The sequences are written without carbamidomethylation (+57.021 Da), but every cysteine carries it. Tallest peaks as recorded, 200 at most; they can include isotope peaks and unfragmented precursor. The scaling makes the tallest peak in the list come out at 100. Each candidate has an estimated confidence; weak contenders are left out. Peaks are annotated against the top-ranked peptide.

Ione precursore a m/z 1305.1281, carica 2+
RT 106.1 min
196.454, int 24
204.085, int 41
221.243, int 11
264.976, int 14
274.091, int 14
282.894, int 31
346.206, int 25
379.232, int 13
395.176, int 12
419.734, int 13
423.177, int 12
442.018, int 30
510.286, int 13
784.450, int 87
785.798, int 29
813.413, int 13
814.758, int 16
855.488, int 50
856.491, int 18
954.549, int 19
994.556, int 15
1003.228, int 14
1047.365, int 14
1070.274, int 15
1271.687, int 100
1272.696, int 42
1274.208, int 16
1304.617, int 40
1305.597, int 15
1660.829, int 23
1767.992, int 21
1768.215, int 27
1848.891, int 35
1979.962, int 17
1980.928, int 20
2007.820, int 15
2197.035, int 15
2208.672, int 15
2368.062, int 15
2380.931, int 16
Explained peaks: 346.206 y3 +AQK; 784.450 y7; 855.488 y8 +A; 954.549 y9 +V; 1271.687 y12 +PGY; 1660.829 y16; 1848.891 y18 +ST; 1979.962 y19 +M; 510.286 int(PEVLA); 856.491 y8 iso1; 1272.696 y12 iso1
Putative IDs:
1. IEGSGSVMSTACGTPGYVAPEVLAQK 70%
2. IEGAGSVM[Oxidation]STACGTPGYVAPEVLAQK 15%

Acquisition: The sample is from Sparus aurata. The protease used was trypsin. The instrument was Q Exactive.